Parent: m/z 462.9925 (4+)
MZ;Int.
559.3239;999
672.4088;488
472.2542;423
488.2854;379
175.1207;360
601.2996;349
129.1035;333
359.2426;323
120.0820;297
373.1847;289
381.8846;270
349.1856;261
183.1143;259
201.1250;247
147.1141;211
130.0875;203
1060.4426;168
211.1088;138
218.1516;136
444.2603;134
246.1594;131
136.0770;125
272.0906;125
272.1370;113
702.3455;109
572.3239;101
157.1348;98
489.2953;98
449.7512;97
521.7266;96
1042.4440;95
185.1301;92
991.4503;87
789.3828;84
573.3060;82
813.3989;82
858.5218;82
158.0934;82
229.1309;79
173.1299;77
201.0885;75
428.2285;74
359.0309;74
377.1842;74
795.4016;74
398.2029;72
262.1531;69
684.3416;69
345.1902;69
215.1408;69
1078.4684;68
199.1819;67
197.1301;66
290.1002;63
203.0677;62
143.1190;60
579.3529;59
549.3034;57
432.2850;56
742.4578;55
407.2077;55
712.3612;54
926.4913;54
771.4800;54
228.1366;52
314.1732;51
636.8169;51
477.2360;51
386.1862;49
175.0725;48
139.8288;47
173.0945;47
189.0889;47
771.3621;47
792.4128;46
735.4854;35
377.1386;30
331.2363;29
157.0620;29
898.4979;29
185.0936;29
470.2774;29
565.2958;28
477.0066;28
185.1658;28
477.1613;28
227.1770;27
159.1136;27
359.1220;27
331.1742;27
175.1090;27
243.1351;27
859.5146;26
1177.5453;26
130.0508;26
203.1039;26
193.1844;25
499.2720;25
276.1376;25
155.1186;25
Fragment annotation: [(157.0620, "SS-H2O internal"), (157.1348, "IA-CO internal"), (158.0934, "y1-NH3"), (173.0945, "AE-CO internal"), (173.1299, "TV-CO internal"), (175.0725, "SS internal"), (175.1207, "y1"), (183.1143, "TV-H2O internal"), (185.1301, "IA internal"), (189.0889, "TS internal"), (201.0885, "AE internal"), (201.1250, "TV internal"), (203.0677, "SD internal"), (215.1408, "EI-CO internal"), (229.1309, "y2-NH3"), (243.1351, "EI internal"), (246.1594, "y2"), (272.0906, "SSD-H2O internal"), (272.1370, "b2"), (290.1002, "SSD internal"), (314.1732, "IAE internal"), (345.1902, "a3"), (359.2426, "y3"), (373.1847, "b3"), (386.1862, "b7-H2O++"), (444.2603, "a4"), (470.2774, "y4-H2O"), (472.2542, "b4"), (488.2854, "y4"), (559.3239, "y5"), (565.2958, "y11-H2O++"), (573.3060, "a5"), (601.2996, "b5"), (636.8169, "b12-H2O++"), (672.4088, "y6"), (684.3416, "b6-H2O"), (702.3455, "b6"), (771.3621, "b7-H2O"), (771.4800, "y7"), (789.3828, "b7"), (858.5218, "y8"), (991.4503, "b9"), (1078.4684, "b10"), (1177.5453, "b11")]
Proposed peptides:
- RDTVETSSDSVIAEIAR, probability 99%
Modified residues: none
Matched intensity: 59%
Backbone bonds with an ion: 14 of 16
Protein match: Protein SLX4IP (SLX4IP, Q5VYV7)
Protein positions: 187-203
Organism: Homo sapiens
Measured neutral mass: 1847.941 Da
Order taken from the database: R1-D2, S8-D9

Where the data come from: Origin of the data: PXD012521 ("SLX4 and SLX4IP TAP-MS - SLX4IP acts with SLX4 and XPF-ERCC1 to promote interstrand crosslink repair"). Sample species: Homo sapiens. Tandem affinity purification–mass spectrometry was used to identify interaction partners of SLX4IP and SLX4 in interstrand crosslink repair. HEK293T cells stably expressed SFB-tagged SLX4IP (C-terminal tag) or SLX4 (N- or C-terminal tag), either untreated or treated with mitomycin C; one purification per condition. Sample details: strain: HEK293T; material: cells; genotype: stable expression of C-terminal SFB-tagged SLX4IP; treatment: untreated; extract: tandem affinity purification (streptavidin and S-protein beads). The proteins underwent trypsin digestion. Note that the data were acquired on Q Exactive with HCD fragmentation.